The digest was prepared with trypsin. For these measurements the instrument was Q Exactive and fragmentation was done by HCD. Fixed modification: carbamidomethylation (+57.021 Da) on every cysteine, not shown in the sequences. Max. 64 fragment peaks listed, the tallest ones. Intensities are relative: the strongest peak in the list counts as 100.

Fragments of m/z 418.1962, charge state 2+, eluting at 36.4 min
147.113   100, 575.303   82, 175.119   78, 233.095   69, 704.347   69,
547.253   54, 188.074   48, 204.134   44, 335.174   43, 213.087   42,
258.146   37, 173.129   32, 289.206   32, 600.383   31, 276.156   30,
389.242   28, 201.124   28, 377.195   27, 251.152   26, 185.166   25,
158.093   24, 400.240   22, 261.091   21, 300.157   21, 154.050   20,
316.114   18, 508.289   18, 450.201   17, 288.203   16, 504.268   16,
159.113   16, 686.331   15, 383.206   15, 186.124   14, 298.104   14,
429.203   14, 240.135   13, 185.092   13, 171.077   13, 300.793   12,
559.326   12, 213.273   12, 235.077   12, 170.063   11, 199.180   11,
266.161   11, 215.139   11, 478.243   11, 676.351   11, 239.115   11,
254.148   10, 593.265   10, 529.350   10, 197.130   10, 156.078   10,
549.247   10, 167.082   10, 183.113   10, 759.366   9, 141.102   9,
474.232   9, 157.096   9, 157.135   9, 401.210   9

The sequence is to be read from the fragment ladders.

In neutral form, the 2+ precursor at m/z 418.1962 has a mass of 834.378 Da.

The y series is read from the C-terminus and starts from water plus a proton (19.018):
y1 147.113: +128.095 = K
y2 276.156: +129.043 = E
y3 389.242: +113.086 = L/I
y4 504.268: +115.026 = D
y5 575.303: +71.035 = A
y6 704.347: +129.044 = E
What is left from the last y ion to MH+: 131.04 = M

Match: MEADLEK, calculated mass 834.379 Da. Caveat: nothing in these steps tells L from I.

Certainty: 99%
Peaks accounted for:
147.113 → y1
276.156 → y2
389.242 → y3
504.268 → y4
575.303 → y5
704.347 → y6
261.091 → b2
258.146 → y2-H2O
686.331 → y6-H2O
233.095 → a2
298.104 → EAD-H2O internal
300.157 → ADL internal
316.114 → EAD internal
Probably co-isolated: KEIHTVPDMGK (3+, m/z 418.89): y2 204.134, y3 335.174, y4 450.201, b4 508.289, y5 547.253